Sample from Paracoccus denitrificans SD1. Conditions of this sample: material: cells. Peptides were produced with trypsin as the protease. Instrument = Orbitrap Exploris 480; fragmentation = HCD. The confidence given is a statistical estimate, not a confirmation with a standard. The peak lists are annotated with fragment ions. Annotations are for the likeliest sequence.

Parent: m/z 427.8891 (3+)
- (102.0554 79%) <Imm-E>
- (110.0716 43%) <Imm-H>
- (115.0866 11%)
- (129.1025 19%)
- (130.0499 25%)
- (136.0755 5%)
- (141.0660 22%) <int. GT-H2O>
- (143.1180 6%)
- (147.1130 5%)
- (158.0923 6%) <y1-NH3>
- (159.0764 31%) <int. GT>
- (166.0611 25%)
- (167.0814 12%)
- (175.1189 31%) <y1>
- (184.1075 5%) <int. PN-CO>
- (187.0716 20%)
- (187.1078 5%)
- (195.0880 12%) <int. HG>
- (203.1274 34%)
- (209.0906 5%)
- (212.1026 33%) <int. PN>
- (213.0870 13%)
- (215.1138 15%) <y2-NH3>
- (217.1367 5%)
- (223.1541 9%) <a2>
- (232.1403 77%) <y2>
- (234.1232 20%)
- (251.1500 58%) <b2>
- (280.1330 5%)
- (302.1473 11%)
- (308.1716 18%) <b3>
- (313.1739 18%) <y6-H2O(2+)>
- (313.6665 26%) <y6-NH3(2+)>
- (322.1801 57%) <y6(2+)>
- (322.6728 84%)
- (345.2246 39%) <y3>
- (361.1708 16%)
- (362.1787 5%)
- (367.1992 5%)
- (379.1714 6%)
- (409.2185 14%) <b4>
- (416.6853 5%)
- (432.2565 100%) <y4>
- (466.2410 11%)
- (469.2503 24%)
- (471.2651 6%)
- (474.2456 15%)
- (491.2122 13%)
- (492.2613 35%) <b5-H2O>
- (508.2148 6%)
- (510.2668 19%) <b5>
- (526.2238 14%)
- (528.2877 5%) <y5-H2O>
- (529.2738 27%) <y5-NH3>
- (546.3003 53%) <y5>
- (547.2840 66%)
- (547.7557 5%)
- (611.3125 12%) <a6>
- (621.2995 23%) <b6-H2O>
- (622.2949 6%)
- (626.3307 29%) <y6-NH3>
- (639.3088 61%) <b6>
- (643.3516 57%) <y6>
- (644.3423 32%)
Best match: IHGTTEPNSIGR - 0.99
Modifications: none
Molecular formula: C53H88N18O19
Monoisotopic mass: 1280.6473 Da
Mass error: -1.4 ppm
Explained intensity: 65%
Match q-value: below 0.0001
Organism: Paracoccus denitrificans
Residues the ladder does not order: I1-H2